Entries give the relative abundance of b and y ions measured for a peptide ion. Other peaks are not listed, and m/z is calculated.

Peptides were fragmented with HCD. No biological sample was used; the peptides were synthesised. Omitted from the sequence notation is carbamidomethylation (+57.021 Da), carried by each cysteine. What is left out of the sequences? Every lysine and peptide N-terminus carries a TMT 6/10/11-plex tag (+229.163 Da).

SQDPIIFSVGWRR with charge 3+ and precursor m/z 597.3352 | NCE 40
<pre>
1. 175.119[31] (y1)
2. 287.664[2] (y4^2)
3. 317.202[6] (b1)
4. 331.220[1] (y2)
5. 337.198[2] (y5^2)
6. 380.714[3] (y6^2)
7. 445.261[14] (b2)
8. 454.248[4] (y7^2)
9. 510.791[5] (y8^2)
10. 517.299[2] (y3)
11. 560.288[100] (b3)
12. 574.321[6] (y4)
13. 615.859[36] (y10^2)
14. 657.341[26] (b4)
15. 673.389[3] (y5)
16. 760.421[7] (y6)
17. 770.425[37] (b5)
18. 808.443[2] (b12^2)
19. 883.509[8] (b6)
20. 907.490[11] (y7)
21. 1020.574[6] (y8)
22. 1030.577[2] (b7)
23. 1133.658[1] (y9)
24. 1230.711[1] (y10)
</pre>

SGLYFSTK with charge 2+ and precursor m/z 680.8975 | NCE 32
<pre>
1. 317.202[56] (b1)
2. 374.224[35] (b2)
3. 376.276[92] (y1)
4. 477.323[37] (y2)
5. 487.308[100] (b3)
6. 564.355[88] (y3)
7. 650.371[84] (b4)
8. 711.424[92] (y4)
9. 797.440[42] (b5)
10. 874.487[82] (y5)
11. 884.472[27] (b6)
12. 985.519[35] (b7)
13. 987.571[18] (y6)
14. 1044.593[47] (y7)
</pre>

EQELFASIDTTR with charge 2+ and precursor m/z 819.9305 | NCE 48
<pre>
1. 175.119[74] (y1)
2. 276.167[17] (y2)
3. 359.213[65] (b1)
4. 377.214[79] (y3)
5. 487.271[44] (b2)
6. 492.241[5] (y4)
7. 605.325[2] (y5)
8. 616.314[100] (b3)
9. 692.357[5] (y6)
10. 729.398[62] (b4)
11. 763.394[6] (y7)
12. 876.466[20] (b5)
13. 910.463[5] (y8)
14. 947.504[11] (b6)
15. 1023.547[3] (y9)
16. 1034.536[4] (b7)
17. 1280.648[3] (y11)
</pre>

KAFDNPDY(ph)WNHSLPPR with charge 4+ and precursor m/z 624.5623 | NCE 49
<pre>
1. 175.119[77] (y1)
2. 272.172[22] (y2)
3. 294.218[9] (b1^2)
4. 329.736[12] (b2^2)
5. 353.703[4] (y6^2)
6. 369.224[59] (y3)
7. 403.270[8] (b3^2)
8. 460.784[100] (b4^2)
9. 482.309[23] (y4)
10. 517.805[48] (b5^2)
11. 566.332[7] (b6^2)
12. 569.341[39] (y5)
13. 587.428[8] (b1)
14. 623.845[52] (b7^2)
15. 658.465[4] (b2)
16. 706.399[11] (y6)
17. 745.360[3] (b8^2)
18. 820.442[4] (y7)
19. 920.561[7] (b4)
20. 1034.604[4] (b5)
</pre>